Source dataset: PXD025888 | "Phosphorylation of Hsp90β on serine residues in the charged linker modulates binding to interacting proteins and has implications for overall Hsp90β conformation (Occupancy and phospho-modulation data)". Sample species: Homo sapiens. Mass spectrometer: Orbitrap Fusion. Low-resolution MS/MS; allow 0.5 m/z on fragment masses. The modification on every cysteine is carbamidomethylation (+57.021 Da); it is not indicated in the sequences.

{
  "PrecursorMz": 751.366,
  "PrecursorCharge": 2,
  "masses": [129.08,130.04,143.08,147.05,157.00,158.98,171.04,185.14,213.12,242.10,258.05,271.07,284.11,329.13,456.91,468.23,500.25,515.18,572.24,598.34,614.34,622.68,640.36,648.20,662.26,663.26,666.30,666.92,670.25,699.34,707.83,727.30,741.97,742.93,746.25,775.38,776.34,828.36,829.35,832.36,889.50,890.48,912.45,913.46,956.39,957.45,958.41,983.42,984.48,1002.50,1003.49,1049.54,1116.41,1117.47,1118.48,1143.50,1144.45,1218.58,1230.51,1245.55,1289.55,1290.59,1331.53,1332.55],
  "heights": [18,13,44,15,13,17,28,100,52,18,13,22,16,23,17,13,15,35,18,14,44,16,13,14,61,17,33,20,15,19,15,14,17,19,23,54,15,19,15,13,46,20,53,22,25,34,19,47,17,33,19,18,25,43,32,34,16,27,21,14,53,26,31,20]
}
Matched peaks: a2 (143.08), W immonium (158.98), b2 (171.04), y1 (185.14), y2 (242.10), b3 (258.05), y3 (329.13), y7^2 (456.91), y4 (515.18), b6-H2O or y9^2 (572.24), y10^2 (622.68), y5 (662.26), y5+i (663.26), y11^2 (666.30), b7 (727.30), y6 (775.38), y6+i (776.34), y7 (912.45), y7+i (913.46), y8 (983.42), y8+i (984.48), y9 (1143.50), y9+i (1144.45), y11 (1331.53), y11+i (1332.55)
First choice: AVSTCAHLFWSGR[Label:13C(6)15N(4)], probability 99%
Mods: a heavy SILAC label on R13 | Chemical formula: C60[13C]6H98N16[15N]4O18S | Monoisotopic mass: 1500.7171 Da | Share of listed intensity explained: 46% | Cleavages seen: 11 of 12 | Species: Homo sapiens | Measured neutral mass: 1500.717 Da | Order taken from the database: A1-V2